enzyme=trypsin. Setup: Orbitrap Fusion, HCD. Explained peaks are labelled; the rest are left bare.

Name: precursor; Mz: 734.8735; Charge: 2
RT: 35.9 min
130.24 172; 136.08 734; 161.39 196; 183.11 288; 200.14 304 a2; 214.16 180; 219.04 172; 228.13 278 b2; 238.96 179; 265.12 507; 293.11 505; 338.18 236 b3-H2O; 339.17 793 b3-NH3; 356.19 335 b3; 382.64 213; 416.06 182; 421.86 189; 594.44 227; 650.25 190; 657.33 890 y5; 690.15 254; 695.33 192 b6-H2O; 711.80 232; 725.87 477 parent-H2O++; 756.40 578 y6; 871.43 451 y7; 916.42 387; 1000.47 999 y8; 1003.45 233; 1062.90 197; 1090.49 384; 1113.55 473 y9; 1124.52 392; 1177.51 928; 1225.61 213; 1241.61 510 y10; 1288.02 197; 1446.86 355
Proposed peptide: QVQIEDVPEQQR
Probability correct: 99%
Elemental formula: C61H101N19O23 | Calculated monoisotopic mass: 1467.7318 Da | Mass error: +0.5 ppm | Measured neutral mass: 1467.732 Da | Order not shown by the fragments: Q1-V2, P8-R12